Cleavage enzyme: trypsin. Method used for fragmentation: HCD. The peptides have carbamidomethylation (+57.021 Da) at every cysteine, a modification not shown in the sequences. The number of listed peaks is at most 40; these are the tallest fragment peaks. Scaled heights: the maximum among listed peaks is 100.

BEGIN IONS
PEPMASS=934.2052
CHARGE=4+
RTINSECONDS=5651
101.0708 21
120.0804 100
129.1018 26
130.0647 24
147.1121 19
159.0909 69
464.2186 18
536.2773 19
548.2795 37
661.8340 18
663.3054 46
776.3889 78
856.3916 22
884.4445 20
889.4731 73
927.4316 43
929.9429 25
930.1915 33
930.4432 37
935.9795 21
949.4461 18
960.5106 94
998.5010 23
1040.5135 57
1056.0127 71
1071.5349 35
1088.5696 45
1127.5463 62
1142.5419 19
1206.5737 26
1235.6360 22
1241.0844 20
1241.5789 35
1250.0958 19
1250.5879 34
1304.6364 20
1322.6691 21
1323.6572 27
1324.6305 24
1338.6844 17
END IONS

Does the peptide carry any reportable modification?
Modifications to report: none.

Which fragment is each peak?
y1 +K = 147.1121; y4 +HTY = 548.2795; y5 +D = 663.3054; y6 +L = 776.3889; y7 +I = 889.4731; y8 +A = 960.5106; y9 +Q = 1088.5696; y10 +F = 1235.6360; y11 +S = 1322.6691; y11^2+ = 661.8340; b7 = 856.3916; b8 +A = 927.4316; b8^2+ = 464.2186; b9 +I = 1040.5135; b10 +S = 1127.5463; b16^2+ = 884.4445; b18^2+ +VE = 998.5010; b19^2+ +D = 1056.0127; b21^2+ +WD = 1206.5737; y1-H2O = 129.1018; y9-NH3 = 1071.5349; y9-NH3^2+ = 536.2773; b22-H2O^2+ = 1241.0844; parent-NH3^4+ = 929.9429; imm Q = 101.0708; imm F = 120.0804; imm W = 159.0909; parent-NH3^4+ iso1 = 930.1915; parent-NH3^4+ iso2 = 930.4432; b22-H2O^2+ iso1 = 1241.5789

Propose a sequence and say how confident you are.
VPRENMEAISPLKNGMVEDWDSFQAILDHTYK (confidence 99%)

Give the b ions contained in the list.
b7, b8, b9, b10, b16, b18, b19 and b21.